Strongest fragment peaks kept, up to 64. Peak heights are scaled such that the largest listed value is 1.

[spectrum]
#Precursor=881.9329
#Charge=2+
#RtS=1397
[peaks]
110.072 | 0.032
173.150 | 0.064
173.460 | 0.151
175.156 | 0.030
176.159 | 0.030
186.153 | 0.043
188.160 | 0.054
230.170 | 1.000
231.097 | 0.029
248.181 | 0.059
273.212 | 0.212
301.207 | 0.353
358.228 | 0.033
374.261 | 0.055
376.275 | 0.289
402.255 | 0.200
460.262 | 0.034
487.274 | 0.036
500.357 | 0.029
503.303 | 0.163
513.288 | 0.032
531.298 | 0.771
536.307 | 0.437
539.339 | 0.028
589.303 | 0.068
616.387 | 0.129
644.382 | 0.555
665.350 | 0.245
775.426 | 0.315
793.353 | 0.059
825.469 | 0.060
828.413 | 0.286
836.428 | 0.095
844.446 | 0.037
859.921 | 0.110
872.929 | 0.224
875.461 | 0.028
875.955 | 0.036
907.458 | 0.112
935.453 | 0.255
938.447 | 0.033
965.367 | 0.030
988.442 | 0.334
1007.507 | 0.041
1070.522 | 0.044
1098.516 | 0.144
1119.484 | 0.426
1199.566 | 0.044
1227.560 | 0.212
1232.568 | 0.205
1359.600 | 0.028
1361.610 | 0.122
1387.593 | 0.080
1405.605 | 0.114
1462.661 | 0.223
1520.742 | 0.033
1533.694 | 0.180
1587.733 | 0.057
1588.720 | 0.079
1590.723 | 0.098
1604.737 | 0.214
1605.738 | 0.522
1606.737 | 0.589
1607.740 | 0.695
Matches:
  [TMT6plex]-ATEIMC[Carbamidomethyl]YEC[Carbamidomethyl]K[TMT6plex]	0.99
Modified residues: a TMT 6/10/11-plex tag on the N-terminus, carbamidomethylation on C6, carbamidomethylation on C9 and a TMT 6/10/11-plex tag on K10
Formula: C69[13C]8H125N15[15N]2O23S3
Share of listed intensity explained: 66%
Bonds covered: 9 of 9
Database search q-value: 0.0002
Stretches of unproven order: none
Ions assigned: 376.275 y1, 536.307 y2, 665.350 y3, 828.413 y4, 988.442 y5, 1119.484 y6, 1232.568 y7, 1361.610 y8, 1462.661 y9, 301.207 b1, 402.255 b2, 531.298 b3, 644.382 b4, 775.426 b5, 935.453 b6, 1098.516 b7, 1227.560 b8, 1387.593 b9, 513.288 b3-H2O, 273.212 a1, 374.261 a2, 503.303 a3, 616.387 a4, 907.458 a6, 1070.522 a7, 1199.566 a8, 1359.600 a9, 872.929 prec-H2O++, 231.097 int(TE), 230.170 intact tag

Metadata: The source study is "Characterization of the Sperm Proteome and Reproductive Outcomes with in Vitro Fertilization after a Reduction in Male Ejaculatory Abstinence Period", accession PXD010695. The sample originates from Homo sapiens. The sample: material: sperm from semen; clinical group: normal. Protease for the digest: trypsin. For these measurements the instrument was Orbitrap Fusion and fragmentation was done by HCD.